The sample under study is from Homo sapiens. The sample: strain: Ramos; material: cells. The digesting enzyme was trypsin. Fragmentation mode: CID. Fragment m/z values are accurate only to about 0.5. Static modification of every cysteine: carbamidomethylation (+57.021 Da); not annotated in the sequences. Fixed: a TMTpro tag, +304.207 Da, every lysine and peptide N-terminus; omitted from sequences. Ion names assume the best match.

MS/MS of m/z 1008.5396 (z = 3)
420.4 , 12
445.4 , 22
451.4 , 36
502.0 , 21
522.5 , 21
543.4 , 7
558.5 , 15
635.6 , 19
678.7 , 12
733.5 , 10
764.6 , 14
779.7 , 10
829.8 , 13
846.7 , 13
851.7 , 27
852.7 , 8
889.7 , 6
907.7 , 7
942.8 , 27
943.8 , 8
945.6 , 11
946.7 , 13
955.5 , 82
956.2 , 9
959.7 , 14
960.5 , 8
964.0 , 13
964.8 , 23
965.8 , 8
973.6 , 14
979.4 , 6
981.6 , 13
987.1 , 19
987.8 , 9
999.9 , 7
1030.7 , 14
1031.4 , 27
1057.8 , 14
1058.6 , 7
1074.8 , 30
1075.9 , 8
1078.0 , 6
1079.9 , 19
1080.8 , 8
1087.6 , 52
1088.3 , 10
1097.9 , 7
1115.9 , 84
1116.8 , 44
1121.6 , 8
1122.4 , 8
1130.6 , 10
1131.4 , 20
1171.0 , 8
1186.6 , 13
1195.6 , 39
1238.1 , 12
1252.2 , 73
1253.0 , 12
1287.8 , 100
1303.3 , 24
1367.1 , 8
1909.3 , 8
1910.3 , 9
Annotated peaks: 451.4 [y1] | 522.5 [y2] | 635.6 [y3] | 764.6 [y4] | 851.7 [y5] | 964.8 [y6] | 1079.9 [y7] | 1367.1 [y10] | 955.5 [y15++] | 420.4 [b1] | 889.7 [b5] | 445.4 [b5++] | 502.0 [b6++] | 1115.9 [b7] | 558.5 [b7++] | 829.8 [b12++] | 1030.7 [b16++] | 1130.6 [b18++] | 1195.6 [b19++] | 1097.9 [b7-H2O] | 907.7 [b14-H2O++] | 1121.6 [b18-H2O++] | 852.7 [y5 13C] | 965.8 [y6 13C] | 1080.8 [y7 13C] | 1116.8 [b7 13C]
Interpretation: N[+0.9840]GQHFIIPQMADSSLDLSELAK
Probability: 85%
Lower-ranked matches: NGQ[+0.9840]HFIIPQMADSSLDLSELAK, 10%
Mods: deamidation on N1
Formula: C121[13C]14H217N29[15N]4O42S
Monoisotopic mass: 3022.5931 Da
Precursor error: +1.3 ppm
Source protein: ARF GTPase-activating protein GIT2 (GIT2, Q14161)
Residues: 243-264
Precursor neutral mass: 3022.597 Da